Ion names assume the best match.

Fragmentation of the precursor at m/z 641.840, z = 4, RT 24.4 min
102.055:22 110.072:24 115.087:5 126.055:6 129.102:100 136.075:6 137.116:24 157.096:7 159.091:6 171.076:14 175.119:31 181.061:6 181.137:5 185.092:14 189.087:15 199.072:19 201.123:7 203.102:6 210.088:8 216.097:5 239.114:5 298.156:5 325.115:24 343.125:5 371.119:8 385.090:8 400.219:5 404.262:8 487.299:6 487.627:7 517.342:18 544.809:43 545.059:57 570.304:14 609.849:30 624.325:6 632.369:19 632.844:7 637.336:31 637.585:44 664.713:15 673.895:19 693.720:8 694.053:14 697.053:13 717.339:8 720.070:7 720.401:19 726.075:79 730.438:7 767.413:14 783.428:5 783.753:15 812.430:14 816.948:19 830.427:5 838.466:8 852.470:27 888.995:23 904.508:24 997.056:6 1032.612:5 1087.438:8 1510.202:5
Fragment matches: y1 +R (175.119); y3 +TK (404.262); y4 +L (517.342); y5 +D (632.369); y8 +SGK (904.508); y9 +K (1032.612); y10++ +W (609.849); y11++ +K (673.895); y12++ +I (730.438); y12+++ (487.299); y15++ +STE (888.995); y17+++ +SK (664.713); y18+++ +S (693.720); y19+++ +P (726.075); y21+++ +GD (783.428); y22+++ +S (812.430); b2-H2O (199.072); b4-H2O (371.119); b11-H2O (1087.438); a1 (102.055); a2 (189.087); precursor-H2O++++ (637.336); precursor-NH3++++ (637.585); internal PS-CO (157.096); internal PS (185.092); internal PSSK (400.219); W immonium (159.091); y18+++ iso1 (694.053)
Assignment: ESGDPSSKSTEIKWKSGKDLTKR, almost certain
Molecular formula: C109H182N32O39; Source protein: Protein SET (SET, Q01105); Residues: 160-182; Stretches of unproven order: G3-D4, S7-K8, S9-E11, S16-K18, T21-K22

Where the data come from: Organism: Homo sapiens. Sample details: strain: MCF-7; material: cell lysate; method: SILAC, Q Exactive; silac pair: MCF-7 vs MCF-7 control. Dissociation method: HCD.